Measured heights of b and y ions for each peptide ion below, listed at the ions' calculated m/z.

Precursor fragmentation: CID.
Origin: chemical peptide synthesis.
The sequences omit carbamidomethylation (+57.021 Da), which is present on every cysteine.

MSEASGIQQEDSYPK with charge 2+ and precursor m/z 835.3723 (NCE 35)
* 244.17|12 (y2)
* 348.12|5 (b3)
* 407.23|14 (y3)
* 419.16|11 (b4)
* 494.26|17 (y4)
* 506.19|6 (b5)
* 563.21|6 (b6)
* 582.78|2 (y10++)
* 609.29|17 (y5)
* 626.30|5 (y11++)
* 661.81|8 (y12++)
* 676.30|31 (b7)
* 726.34|19 (y13++)
* 738.33|24 (y6)
* 769.85|13 (y14++)
* 804.36|18 (b8)
* 866.39|38 (y7)
* 932.41|11 (b9)
* 994.45|100 (y8)
* 1061.46|11 (b10)
* 1107.53|19 (y9)
* 1164.55|68 (y10)
* 1176.48|13 (b11)
* 1251.59|56 (y11)
* 1263.52|9 (b12)
* 1322.62|19 (y12)
* 1426.58|37 (b13)
* 1451.66|1 (y13)

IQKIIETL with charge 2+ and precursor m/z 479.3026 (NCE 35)
* 233.15|36 (y2)
* 242.15|47 (b2)
* 358.73|1 (y6++)
* 362.19|21 (y3)
* 363.23|7 (b6++)
* 370.24|12 (b3)
* 413.76|81 (b7++)
* 422.76|36 (y7++)
* 483.33|5 (b4)
* 588.36|11 (y5)
* 596.41|46 (b5)
* 716.46|100 (y6)
* 725.46|47 (b6)
* 826.50|31 (b7)
* 844.51|22 (y7)

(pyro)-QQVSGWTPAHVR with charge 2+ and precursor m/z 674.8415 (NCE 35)
* 240.10|8 (b2)
* 274.19|5 (y2)
* 339.17|15 (b3)
* 411.25|10 (y3)
* 426.20|7 (b4)
* 433.74|2 (y7++)
* 462.25|5 (y8++)
* 482.28|6 (y4)
* 483.22|12 (b5)
* 505.76|19 (y9++)
* 555.30|10 (y10++)
* 579.34|100 (y5)
* 619.33|4 (y11++)
* 669.30|5 (b6)
* 680.38|14 (y6)
* 770.35|22 (b7)
* 866.46|16 (y7)
* 867.40|5 (b8)
* 923.48|17 (y8)
* 1010.52|11 (y9)
* 1075.50|6 (b10)
* 1174.56|7 (b11)

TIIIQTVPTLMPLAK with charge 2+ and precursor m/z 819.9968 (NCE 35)
* 328.22|5 (b3)
* 428.29|12 (y4)
* 441.31|4 (b4)
* 559.33|8 (y5)
* 569.37|3 (b5)
* 656.39|5 (y12++)
* 670.41|5 (b6)
* 672.41|1 (y6)
* 712.93|1 (y13++)
* 769.48|15 (b7)
* 773.46|2 (y7)
* 870.51|100 (y8)
* 969.58|17 (y9)
* 1070.63|18 (y10)
* 1080.67|2 (b10)
* 1198.69|11 (y11)
* 1211.71|4 (b11)
* 1311.77|5 (y12)
* 1424.85|1 (y13)
* 1492.88|1 (b14)

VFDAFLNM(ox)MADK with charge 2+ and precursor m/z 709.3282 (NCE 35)
* 247.14|9 (b2)
* 262.14|14 (y2)
* 333.18|12 (y3)
* 362.17|28 (b3)
* 363.15|5 (y6++)
* 433.21|22 (b4)
* 464.22|22 (y4)
* 493.23|5 (y8++)
* 528.75|7 (y9++)
* 580.28|33 (b5)
* 586.26|12 (y10++)
* 611.25|24 (y5)
* 659.79|29 (y11++)
* 693.36|60 (b6)
* 725.30|100 (y6)
* 807.40|12 (b7)
* 838.38|93 (y7)
* 954.44|14 (b8)
* 985.45|76 (y8)
* 1056.49|26 (y9)
* 1085.48|12 (b9)
* 1156.52|34 (b10)
* 1171.51|60 (y10)
* 1271.54|21 (b11)
* 1318.58|3 (y11)

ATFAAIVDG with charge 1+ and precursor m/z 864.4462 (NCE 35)
* 290.13|2 (y3)
* 391.20|2 (b4)
* 403.22|4 (y4)
* 462.23|18 (b5)
* 474.26|3 (y5)
* 545.29|2 (y6)
* 575.32|71 (b6)
* 674.39|100 (b7)
* 692.36|4 (y7)
* 789.41|86 (b8)
* 793.41|5 (y8)

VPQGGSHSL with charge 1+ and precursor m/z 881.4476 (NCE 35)
* 356.19|14 (y3)
* 439.23|3 (b5)
* 443.22|6 (y4)
* 500.25|7 (y5)
* 526.26|19 (b6)
* 557.27|100 (y6)
* 663.32|96 (b7)
* 685.33|26 (y7)
* 750.35|92 (b8)
* 782.38|97 (y8)

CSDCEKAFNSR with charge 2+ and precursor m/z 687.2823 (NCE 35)
* 248.07|4 (b2)
* 262.15|11 (y2)
* 361.70|4 (y6++)
* 363.10|20 (b3)
* 376.19|22 (y3)
* 506.24|62 (y8++)
* 523.26|71 (y4)
* 556.71|4 (b9++)
* 563.75|42 (y9++)
* 594.30|100 (y5)
* 600.23|2 (b10++)
* 607.27|16 (y10++)
* 652.17|29 (b5)
* 722.39|60 (y6)
* 780.27|9 (b6)
* 851.44|40 (y7)
* 998.37|13 (b8)
* 1011.47|31 (y8)
* 1112.41|11 (b9)
* 1126.49|18 (y9)
* 1199.45|4 (b10)

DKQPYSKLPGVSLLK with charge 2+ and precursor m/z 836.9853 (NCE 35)
* 244.13|3 (b2)
* 260.20|2 (y2)
* 372.19|20 (b3)
* 373.28|5 (y3)
* 460.31|10 (y4)
* 477.82|2 (y9++)
* 521.34|1 (y10++)
* 559.38|1 (y5)
* 602.87|2 (y11++)
* 607.33|2 (b11++)
* 616.40|4 (y6)
* 632.30|4 (b5)
* 650.85|2 (b12++)
* 651.40|32 (y12++)
* 707.39|41 (b13++)
* 713.46|56 (y7)
* 715.42|14 (y13++)
* 719.34|4 (b6)
* 763.93|28 (b14++)
* 779.47|73 (y14++)
* 826.54|11 (y8)
* 847.43|5 (b7)
* 954.63|11 (y9)
* 960.51|21 (b8)
* 1041.67|15 (y10)
* 1057.57|2 (b9)
* 1204.73|5 (y11)
* 1213.66|11 (b11)
* 1300.69|2 (b12)
* 1301.78|100 (y12)
* 1413.77|5 (b13)
* 1526.86|3 (b14)